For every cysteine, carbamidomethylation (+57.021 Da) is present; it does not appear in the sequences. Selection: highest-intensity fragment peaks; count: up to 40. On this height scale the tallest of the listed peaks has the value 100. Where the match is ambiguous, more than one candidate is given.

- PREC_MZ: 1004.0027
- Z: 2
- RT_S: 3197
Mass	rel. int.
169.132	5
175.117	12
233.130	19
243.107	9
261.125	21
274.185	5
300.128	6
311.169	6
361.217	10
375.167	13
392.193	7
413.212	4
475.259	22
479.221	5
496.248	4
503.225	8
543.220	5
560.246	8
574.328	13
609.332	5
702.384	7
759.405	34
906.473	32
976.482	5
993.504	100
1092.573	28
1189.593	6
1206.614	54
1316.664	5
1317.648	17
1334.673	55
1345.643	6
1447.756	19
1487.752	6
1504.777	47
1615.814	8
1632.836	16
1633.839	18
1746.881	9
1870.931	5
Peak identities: y1+ (175.117), a2+ (233.130), internal NQ (243.107), b2+ (261.125), y2+ (274.185), internal NQG (300.128), b3-CH4SO+ (311.169), y3+ (361.217), b3+ (375.167), internal LNQG (413.212), y4+ (475.259), b5-CH4SO+ (496.248), b4+ (503.225), b5-NH3+ (543.220), b5+ (560.246), y5+ (574.328), b6-CH4SO+ (609.332), y6+ (702.384), y7+ (759.405), y8+ (906.473), y9-NH3+ (976.482), y9+ (993.504), y10+ (1092.573), y11-NH3+ (1189.593), y11+ (1206.614), y12-H2O+ (1316.664), y12-NH3+ (1317.648), y12+ (1334.673), y13+ (1447.756), y14-NH3+ (1487.752), y14+ (1504.777), y15-NH3+ (1615.814), y15+ (1632.836), y15+ 13C (1633.839), y16+ (1746.881)
Leading candidate: M[Oxidation]LNQGLQNVSFGQVNSVR
P(correct): 99%
Mods: oxidation on M1 | Theoretical neutral mass: 2006.0004 Da | Error: -4.7 ppm | Cleavages seen: 16 of 17 | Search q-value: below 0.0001

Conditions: enzyme=trypsin. Mass spectrometer: Orbitrap Fusion Lumos. Fragmentation method: HCD.